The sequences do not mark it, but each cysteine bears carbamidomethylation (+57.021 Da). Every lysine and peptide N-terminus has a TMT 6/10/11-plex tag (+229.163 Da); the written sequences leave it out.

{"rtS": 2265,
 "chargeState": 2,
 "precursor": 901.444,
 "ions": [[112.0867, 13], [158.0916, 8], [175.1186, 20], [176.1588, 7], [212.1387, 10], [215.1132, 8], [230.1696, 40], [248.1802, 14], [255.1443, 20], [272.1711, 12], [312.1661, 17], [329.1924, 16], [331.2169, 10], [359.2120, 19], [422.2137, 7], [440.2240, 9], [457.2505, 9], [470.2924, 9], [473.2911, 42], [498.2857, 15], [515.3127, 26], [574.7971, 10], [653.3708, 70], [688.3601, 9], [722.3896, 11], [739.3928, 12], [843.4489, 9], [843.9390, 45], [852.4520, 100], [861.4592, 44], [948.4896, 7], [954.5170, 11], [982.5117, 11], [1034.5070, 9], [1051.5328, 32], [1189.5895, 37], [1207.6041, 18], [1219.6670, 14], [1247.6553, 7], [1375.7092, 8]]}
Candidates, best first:
  ERPSGPES[Phospho]PVQGPR | almost certain
Mods: phosphorylation on S8 | Chemical formula: C70[13C]4H122N22[15N]O27P | Monoisotopic mass: 1800.8723 Da | Protein match: Histone-lysine N-methyltransferase 2B (KMT2B, Q9UMN6) | Protein's organism: Homo sapiens | Measured neutral mass: 1800.873 Da
Fragment annotation: 852.4520 precursor-H3PO4++ | 653.3708 y6+ | 230.1696 cleaved tag | 1189.5895 y12-H3PO4+ | 1051.5328 b8-H3PO4+ | 515.3127 b2+ | 255.1443 y2-NH3+ | 175.1186 y1+ | 359.2120 b1+ | 312.1661 y3-NH3+ | 329.1924 y3+ | 498.2857 b2-NH3+ | 112.0867 imm R-NH3 | 272.1711 y2+ | 739.3928 b5-NH3+ | 722.3896 y7-H3PO4+ | 982.5117 b7+ | 954.5170 a7+ | 331.2169 a1+ | 574.7971 b9-H3PO4++ | 688.3601 b11-H3PO4++ | 457.2505 y4+ | 440.2240 y4-NH3+ | 1375.7092 b11-H3PO4+ | 158.0916 y1-NH3+ | 948.4896 y9-H3PO4+ | 1247.6553 b10-H3PO4+

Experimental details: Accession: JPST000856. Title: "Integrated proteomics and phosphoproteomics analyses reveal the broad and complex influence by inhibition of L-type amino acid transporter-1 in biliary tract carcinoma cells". This one is from Homo sapiens. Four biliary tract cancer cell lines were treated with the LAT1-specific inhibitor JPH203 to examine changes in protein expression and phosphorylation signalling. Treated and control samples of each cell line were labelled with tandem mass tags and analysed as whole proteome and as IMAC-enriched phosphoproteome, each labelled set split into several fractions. Sample conditions: strain: KKU-100; material: biliary tract cancer cells; extract: IMAC phosphopeptide enrichment. Digest: trypsin. Tandem mass spectra were obtained on Q Exactive.